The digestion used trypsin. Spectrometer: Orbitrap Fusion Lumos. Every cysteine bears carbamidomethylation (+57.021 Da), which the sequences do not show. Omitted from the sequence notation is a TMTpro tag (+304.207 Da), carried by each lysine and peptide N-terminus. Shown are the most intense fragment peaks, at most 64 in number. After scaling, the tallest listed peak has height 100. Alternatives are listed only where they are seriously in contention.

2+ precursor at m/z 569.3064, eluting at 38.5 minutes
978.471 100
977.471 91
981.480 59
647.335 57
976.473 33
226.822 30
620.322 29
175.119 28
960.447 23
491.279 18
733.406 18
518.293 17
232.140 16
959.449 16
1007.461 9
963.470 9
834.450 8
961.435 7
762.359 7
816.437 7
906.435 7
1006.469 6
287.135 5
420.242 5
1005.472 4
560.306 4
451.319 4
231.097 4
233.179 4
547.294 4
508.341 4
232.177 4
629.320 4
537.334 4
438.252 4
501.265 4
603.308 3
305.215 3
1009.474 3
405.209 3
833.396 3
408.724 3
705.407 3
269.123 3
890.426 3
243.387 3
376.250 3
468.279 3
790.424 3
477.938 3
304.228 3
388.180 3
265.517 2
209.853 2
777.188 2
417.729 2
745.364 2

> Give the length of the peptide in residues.
Peptide length = 7 residues.

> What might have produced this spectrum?
ADELTER
Conf.: 99%

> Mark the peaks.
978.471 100 [none]
977.471 91 [none]
981.480 59 [none]
647.335 57 [y5]
976.473 33 [none]
226.822 30 [none]
620.322 29 [b3]
175.119 28 [y1]
960.447 23 [none]
491.279 18 [b2]
733.406 18 [b4]
518.293 17 [y4]
232.140 16 [none]
959.449 16 [none]
1007.461 9 [none]
963.470 9 [none]
834.450 8 [b5]
961.435 7 [none]
762.359 7 [y6]
816.437 7 [b5-18]
906.435 7 [none]
1006.469 6 [none]
287.135 5 [y2-17]
420.242 5 [none]
1005.472 4 [none]
560.306 4 [precursor-18^2]
451.319 4 [none]
231.097 4 [none]
233.179 4 [none]
547.294 4 [none]
508.341 4 [none]
232.177 4 [none]
629.320 4 [y5-18]
537.334 4 [none]
438.252 4 [none]
501.265 4 [y4-17]
603.308 3 [none]
305.215 3 [cleaved tag]
1009.474 3 [none]
405.209 3 [y3]
833.396 3 [none]
408.724 3 [none]
705.407 3 [a4]
269.123 3 [none]
890.426 3 [none]
243.387 3 [none]
376.250 3 [b1]
468.279 3 [none]
790.424 3 [none]
477.938 3 [none]
304.228 3 [none]
388.180 3 [y3-17]
265.517 2 [none]
209.853 2 [none]
777.188 2 [none]
417.729 2 [none]
745.364 2 [none]